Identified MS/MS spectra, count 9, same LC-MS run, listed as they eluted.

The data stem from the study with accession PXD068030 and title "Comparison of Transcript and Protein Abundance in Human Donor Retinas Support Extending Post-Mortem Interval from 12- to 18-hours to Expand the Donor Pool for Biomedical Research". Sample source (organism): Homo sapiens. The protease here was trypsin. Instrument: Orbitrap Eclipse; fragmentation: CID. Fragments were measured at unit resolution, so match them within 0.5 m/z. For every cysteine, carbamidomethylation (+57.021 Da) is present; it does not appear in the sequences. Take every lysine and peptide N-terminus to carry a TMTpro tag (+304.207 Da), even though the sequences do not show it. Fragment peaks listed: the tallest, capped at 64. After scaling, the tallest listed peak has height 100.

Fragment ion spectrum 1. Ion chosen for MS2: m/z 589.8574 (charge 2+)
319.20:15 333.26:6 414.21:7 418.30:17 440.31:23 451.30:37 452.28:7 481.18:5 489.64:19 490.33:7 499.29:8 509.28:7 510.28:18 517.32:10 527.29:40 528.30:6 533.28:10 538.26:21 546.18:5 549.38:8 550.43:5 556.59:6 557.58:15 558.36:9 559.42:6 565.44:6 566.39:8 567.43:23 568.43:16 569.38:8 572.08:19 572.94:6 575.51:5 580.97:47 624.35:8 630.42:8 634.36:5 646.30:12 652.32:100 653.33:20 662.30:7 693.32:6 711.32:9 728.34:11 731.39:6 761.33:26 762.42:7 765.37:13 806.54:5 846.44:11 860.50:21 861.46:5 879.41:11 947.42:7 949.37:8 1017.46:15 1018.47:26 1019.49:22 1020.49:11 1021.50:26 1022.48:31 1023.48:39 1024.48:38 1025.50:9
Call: IVITDTGR (0.90)
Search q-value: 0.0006
Peak labels: [(333.26, "y3"), (549.38, "y5"), (662.30, "y6"), (761.33, "y7"), (418.30, "b1"), (517.32, "b2"), (630.42, "b3"), (731.39, "b4"), (846.44, "b5"), (947.42, "b6"), (499.29, "b2-H2O"), (580.97, "precursor-H2O(2+)"), (762.42, "y7 isotope")]

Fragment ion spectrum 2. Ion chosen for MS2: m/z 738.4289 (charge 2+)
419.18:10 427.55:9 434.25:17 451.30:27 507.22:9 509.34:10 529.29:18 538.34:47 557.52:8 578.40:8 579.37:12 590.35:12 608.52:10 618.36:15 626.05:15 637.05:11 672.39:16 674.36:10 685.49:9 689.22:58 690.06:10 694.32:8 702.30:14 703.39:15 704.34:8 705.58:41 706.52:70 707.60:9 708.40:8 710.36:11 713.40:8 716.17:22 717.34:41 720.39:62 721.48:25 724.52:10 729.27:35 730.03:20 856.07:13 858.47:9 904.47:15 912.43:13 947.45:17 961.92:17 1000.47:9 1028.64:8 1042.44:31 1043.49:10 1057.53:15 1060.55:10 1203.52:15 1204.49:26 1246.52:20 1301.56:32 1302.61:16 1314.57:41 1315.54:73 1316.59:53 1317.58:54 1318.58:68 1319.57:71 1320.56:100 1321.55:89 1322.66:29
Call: NAQVTELLQR (0.90)
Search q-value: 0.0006
Peak labels: [(529.29, "y4"), (858.47, "y7"), (1057.53, "y9"), (419.18, "b1"), (618.36, "b3"), (717.34, "b4"), (947.45, "b6"), (1060.55, "b7"), (1301.56, "b9"), (1042.44, "b7-H2O"), (590.35, "a3"), (729.27, "precursor-H2O(2+)"), (1302.61, "b9 isotope")]

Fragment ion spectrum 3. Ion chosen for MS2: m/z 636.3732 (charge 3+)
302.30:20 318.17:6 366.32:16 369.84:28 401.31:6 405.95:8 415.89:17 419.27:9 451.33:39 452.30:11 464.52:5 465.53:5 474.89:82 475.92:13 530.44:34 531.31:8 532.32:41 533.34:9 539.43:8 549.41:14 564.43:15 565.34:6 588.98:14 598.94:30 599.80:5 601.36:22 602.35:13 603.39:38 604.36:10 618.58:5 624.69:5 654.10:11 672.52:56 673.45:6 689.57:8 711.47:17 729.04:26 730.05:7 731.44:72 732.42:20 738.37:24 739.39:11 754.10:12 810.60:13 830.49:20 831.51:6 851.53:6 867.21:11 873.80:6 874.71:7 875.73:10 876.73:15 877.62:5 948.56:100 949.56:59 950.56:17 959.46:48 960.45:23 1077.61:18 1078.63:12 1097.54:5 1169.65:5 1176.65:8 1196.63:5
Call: NLAQVEPLHAEILR (0.99)
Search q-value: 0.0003
Peak labels: [(401.31, "y3"), (530.44, "y4"), (601.36, "y5"), (738.37, "y6"), (369.84, "y6(2+)"), (851.53, "y7"), (948.56, "y8"), (474.89, "y8(2+)"), (1077.61, "y9"), (539.43, "y9(2+)"), (1176.65, "y10"), (588.98, "y10(2+)"), (419.27, "b1"), (532.32, "b2"), (603.39, "b3"), (302.30, "b3(2+)"), (731.44, "b4"), (830.49, "b5"), (415.89, "b5(2+)"), (959.46, "b6"), (1169.65, "b8"), (654.10, "b9(2+)"), (689.57, "b10(2+)"), (754.10, "b11(2+)"), (810.60, "b12(2+)"), (867.21, "b13(2+)"), (531.31, "y4 isotope"), (533.34, "b2 isotope"), (604.36, "b3 isotope"), (732.42, "b4 isotope"), (739.39, "y6 isotope"), (831.51, "b5 isotope"), (949.56, "y8 isotope"), (960.45, "b6 isotope"), (1078.63, "y9 isotope")]

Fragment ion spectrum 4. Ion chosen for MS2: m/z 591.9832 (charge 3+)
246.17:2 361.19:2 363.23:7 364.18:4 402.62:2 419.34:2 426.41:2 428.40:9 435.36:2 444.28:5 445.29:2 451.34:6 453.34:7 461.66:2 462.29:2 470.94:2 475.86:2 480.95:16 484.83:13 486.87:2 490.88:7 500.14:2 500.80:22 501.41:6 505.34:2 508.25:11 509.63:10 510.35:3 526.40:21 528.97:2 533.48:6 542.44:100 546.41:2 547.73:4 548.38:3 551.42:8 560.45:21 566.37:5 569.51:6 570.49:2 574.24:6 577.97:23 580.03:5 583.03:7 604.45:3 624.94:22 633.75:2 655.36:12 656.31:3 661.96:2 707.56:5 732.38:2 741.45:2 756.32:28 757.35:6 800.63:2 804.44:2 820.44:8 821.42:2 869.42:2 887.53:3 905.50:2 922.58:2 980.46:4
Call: LQEETITFFDAR (0.90)
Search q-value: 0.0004
Peak labels: [(246.17, "y2"), (361.19, "y3"), (508.25, "y4"), (655.36, "y5"), (756.32, "y6"), (869.42, "y7"), (546.41, "b2"), (905.50, "b5"), (509.63, "b6(2+)"), (560.45, "b7(2+)"), (707.56, "b9(2+)"), (887.53, "b5-H2O"), (500.80, "b6-H2O(2+)"), (624.94, "b8-H2O(2+)"), (656.31, "y5 isotope"), (757.35, "y6 isotope")]

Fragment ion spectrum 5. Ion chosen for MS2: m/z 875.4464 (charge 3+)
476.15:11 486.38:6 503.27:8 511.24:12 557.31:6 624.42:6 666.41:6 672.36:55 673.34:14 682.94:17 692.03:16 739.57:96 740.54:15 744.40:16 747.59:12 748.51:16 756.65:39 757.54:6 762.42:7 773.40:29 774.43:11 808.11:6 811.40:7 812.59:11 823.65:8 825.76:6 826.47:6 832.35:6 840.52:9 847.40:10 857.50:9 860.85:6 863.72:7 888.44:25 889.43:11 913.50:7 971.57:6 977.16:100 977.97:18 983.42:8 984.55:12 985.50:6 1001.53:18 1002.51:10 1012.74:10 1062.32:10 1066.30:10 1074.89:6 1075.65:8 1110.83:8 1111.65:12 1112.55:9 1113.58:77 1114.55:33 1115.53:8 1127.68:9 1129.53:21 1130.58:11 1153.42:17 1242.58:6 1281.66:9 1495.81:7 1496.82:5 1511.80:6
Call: FTLSCAEPATLQLDTPVADDR (0.99)
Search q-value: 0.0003
Peak labels: [(476.15, "y4"), (672.36, "y6"), (773.40, "y7"), (888.44, "y8"), (1001.53, "y9"), (1129.53, "y10"), (1242.58, "y11"), (1511.80, "y14"), (756.65, "y14(2+)"), (666.41, "b3"), (913.50, "b5"), (984.55, "b6"), (1113.58, "b7"), (1281.66, "b9"), (692.03, "b10(2+)"), (1495.81, "b11"), (748.51, "b11(2+)"), (812.59, "b12(2+)"), (977.16, "b15(2+)"), (1110.83, "b18(2+)"), (983.42, "y9-H2O"), (747.59, "y14-H2O(2+)"), (847.40, "y16-H2O(2+)"), (682.94, "b10-H2O(2+)"), (739.57, "b11-H2O(2+)"), (1066.30, "b17-H2O(2+)"), (673.34, "y6 isotope"), (774.43, "y7 isotope"), (889.43, "y8 isotope"), (985.50, "b6 isotope"), (1002.51, "y9 isotope"), (1114.55, "b7 isotope"), (1130.58, "y10 isotope"), (1496.82, "b11 isotope")]

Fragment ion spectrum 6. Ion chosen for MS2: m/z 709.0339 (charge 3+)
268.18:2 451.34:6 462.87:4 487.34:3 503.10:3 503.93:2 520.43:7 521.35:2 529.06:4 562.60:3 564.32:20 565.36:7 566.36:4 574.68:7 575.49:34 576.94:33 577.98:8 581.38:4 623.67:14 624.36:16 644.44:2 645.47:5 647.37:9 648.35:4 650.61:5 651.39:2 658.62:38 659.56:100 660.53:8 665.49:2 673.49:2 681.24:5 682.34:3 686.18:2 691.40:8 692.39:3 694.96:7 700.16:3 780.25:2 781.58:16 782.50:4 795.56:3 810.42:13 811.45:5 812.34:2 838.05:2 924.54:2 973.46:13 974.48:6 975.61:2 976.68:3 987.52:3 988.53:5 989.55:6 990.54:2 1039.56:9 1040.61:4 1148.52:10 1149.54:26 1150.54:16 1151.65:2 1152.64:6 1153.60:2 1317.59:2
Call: TIYLEDIYVM(+15.99)PEYR (0.90)
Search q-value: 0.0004
Peak labels: [(564.32, "y4"), (810.42, "y6"), (973.46, "y7"), (487.34, "y7(2+)"), (795.56, "b4"), (924.54, "b5"), (1039.56, "b6"), (1152.64, "b7"), (576.94, "b7(2+)"), (658.62, "b8(2+)"), (781.58, "b10(2+)"), (565.36, "y4 isotope"), (811.45, "y6 isotope"), (974.48, "y7 isotope"), (1040.61, "b6 isotope"), (1153.60, "b7 isotope")]

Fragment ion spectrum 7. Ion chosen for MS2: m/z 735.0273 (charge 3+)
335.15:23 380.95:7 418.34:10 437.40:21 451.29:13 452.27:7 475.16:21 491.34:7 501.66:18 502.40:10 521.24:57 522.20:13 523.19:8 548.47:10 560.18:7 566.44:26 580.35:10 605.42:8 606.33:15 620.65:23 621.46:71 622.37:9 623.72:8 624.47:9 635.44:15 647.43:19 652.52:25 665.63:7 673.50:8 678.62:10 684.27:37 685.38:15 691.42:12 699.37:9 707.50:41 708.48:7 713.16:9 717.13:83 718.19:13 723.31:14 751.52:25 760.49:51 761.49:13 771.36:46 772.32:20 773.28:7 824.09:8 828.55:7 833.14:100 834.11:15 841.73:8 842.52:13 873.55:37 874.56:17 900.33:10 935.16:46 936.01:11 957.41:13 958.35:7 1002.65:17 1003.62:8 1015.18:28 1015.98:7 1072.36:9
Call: ITQLLEEDGESYWCR (0.99)
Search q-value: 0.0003
Peak labels: [(335.15, "y2"), (521.24, "y3"), (684.27, "y4"), (771.36, "y5"), (900.33, "y6"), (957.41, "y7"), (1072.36, "y8"), (665.63, "y10(2+)"), (418.34, "b1"), (647.43, "b3"), (380.95, "b4(2+)"), (873.55, "b5"), (1002.65, "b6"), (566.44, "b7(2+)"), (623.72, "b8(2+)"), (652.52, "b9(2+)"), (717.13, "b10(2+)"), (935.16, "b13(2+)"), (1015.18, "b14(2+)"), (751.52, "b11-H2O(2+)"), (833.14, "b12-H2O(2+)"), (491.34, "a2"), (760.49, "b4 or b11(2+)"), (522.20, "y3 isotope"), (685.38, "y4 isotope"), (772.32, "y5 isotope"), (874.56, "b5 isotope"), (958.35, "y7 isotope"), (1003.62, "b6 isotope")]

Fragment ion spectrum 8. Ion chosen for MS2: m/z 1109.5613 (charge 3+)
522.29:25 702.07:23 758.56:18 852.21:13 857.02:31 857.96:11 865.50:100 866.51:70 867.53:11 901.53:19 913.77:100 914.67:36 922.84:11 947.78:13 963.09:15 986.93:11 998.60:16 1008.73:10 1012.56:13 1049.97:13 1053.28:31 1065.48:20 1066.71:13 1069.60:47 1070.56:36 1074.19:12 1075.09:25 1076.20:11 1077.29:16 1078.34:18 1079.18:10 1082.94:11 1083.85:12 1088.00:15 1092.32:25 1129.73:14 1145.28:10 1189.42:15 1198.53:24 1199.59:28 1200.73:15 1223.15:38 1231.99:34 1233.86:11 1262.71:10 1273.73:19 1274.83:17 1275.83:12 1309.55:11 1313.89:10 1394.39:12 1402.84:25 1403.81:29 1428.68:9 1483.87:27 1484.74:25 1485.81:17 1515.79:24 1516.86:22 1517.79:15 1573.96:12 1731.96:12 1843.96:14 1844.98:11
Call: EEPQICVIELGGTIGDIEGM(+15.99)PFVEAFR (0.90)
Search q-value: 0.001
Peak labels: [(522.29, "y4"), (865.50, "y7"), (1012.56, "y8"), (1069.60, "y9"), (1198.53, "y10"), (1483.87, "y13"), (963.09, "y18(2+)"), (901.53, "b5"), (1273.73, "b8"), (1402.84, "b9"), (702.07, "b9(2+)"), (1515.79, "b10"), (758.56, "b10(2+)"), (1843.96, "b14"), (922.84, "b14(2+)"), (1008.73, "b16(2+)"), (1129.73, "b18(2+)"), (1231.99, "b20(2+)"), (1075.09, "y20-H2O(2+)"), (857.02, "b13-H2O(2+)"), (913.77, "b14-H2O(2+)"), (1394.39, "b23-H2O(2+)"), (866.51, "y7 isotope"), (1070.56, "y9 isotope"), (1274.83, "b8 isotope"), (1484.74, "y13 isotope"), (1516.86, "b10 isotope"), (1844.98, "b14 isotope")]

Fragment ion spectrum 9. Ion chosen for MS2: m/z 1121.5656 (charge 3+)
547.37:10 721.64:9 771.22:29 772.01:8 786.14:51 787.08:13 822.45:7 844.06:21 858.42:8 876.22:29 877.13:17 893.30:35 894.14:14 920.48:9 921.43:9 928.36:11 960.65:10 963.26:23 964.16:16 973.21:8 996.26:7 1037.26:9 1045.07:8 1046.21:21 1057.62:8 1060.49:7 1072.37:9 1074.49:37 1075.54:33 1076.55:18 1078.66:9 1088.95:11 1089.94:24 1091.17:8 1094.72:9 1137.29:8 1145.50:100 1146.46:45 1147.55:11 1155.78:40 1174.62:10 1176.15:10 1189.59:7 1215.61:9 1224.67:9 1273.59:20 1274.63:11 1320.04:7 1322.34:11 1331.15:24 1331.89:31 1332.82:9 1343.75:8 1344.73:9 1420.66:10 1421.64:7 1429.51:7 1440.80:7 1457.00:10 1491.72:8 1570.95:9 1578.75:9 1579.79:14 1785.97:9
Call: LEPTLENLENLDVSAFQAPEDLLDGCR (0.90)
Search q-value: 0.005
Peak labels: [(1074.49, "y9"), (1145.50, "y10"), (1273.59, "y11"), (1420.66, "y12"), (1491.72, "y13"), (1578.75, "y14"), (547.37, "b2"), (858.42, "b5"), (1343.75, "b9"), (1570.95, "b11"), (786.14, "b11(2+)"), (893.30, "b13(2+)"), (1057.62, "y9-NH3"), (1440.80, "b10-NH3"), (963.26, "b15-H2O(2+)"), (1146.46, "y10 isotope"), (1274.63, "y11 isotope"), (1421.64, "y12 isotope")]